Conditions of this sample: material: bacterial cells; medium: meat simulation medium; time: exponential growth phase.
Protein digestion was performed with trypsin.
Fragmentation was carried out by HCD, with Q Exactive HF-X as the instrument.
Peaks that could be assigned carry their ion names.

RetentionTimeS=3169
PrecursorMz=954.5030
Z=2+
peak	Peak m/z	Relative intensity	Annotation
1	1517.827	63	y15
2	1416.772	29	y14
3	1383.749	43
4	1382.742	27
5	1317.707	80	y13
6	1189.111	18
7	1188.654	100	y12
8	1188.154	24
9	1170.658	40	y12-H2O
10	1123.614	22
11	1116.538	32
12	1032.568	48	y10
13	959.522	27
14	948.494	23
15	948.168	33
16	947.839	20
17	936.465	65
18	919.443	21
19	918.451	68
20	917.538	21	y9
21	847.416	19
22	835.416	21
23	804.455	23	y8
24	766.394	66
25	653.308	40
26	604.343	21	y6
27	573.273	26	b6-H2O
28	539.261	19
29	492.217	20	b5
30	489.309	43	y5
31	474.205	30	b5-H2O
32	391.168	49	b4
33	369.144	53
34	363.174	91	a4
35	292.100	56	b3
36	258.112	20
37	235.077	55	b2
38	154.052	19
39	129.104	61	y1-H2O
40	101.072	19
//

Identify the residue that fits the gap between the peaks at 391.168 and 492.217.
They sit 101.049 apart, and that matches threonine (T) (residue mass 101.048).

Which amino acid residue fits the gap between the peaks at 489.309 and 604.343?
It works out to 115.034, which fits aspartate (D) (residue mass 115.027).

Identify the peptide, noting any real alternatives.
SM[Oxidation]GVTVEGVDLTVDGTAIK, 90%

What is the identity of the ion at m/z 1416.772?
The peak at m/z 1416.772 is assigned to y14, which represents the last 14 residues (VEGVDLTVDGTAIK), charge 1+.